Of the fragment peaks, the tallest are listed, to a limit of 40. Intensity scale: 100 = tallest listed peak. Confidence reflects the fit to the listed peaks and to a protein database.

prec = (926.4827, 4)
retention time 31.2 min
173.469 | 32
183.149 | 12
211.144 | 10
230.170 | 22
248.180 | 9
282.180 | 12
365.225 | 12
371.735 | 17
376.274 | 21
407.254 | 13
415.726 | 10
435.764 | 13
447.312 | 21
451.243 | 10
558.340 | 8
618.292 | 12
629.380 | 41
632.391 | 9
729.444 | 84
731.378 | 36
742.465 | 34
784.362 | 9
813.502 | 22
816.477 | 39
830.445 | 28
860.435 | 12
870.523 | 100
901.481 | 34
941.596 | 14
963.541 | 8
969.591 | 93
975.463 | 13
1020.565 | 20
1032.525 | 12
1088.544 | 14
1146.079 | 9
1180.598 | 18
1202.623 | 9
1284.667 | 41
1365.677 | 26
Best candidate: [TMT6plex]-VATGALAGVPIAGC[Carbamidomethyl]LGDQSSALVGQC[Carbamidomethyl]GFSPGQAK[TMT6plex] - 0.90
Chemical formula: C154[13C]8H266N42[15N]2O50S2 | Precursor error: -7.0 ppm | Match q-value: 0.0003
Fragment annotation: 376.274 y1, 447.312 y2, 632.391 y4, 729.444 y5, 365.225 y5++, 816.477 y6, 963.541 y7, 1020.565 y8, 1180.598 y9, 1365.677 y11, 558.340 b4, 629.380 b5, 742.465 b6, 813.502 b7, 870.523 b8, 969.591 b9, 941.596 a9, 183.149 int. PI-CO, 211.144 int. PI, 282.180 int. PIA, 230.170 cleaved tag

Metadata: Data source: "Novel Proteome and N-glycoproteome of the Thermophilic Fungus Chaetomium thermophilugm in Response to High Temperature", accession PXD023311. Organism(s): Thermochaetoides thermophila. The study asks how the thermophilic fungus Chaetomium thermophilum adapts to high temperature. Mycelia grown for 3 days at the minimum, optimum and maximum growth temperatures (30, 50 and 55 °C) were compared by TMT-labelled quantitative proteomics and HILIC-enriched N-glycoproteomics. Experimental condition: strain: CGMCC 3.17990; material: mycelium; medium: CCM medium; time: 3 days growth; temperature: 30, 50 and 55 °C mixed in one TMT set; fraction: 1. Digest: trypsin. Instrument: Q Exactive Plus, HCD.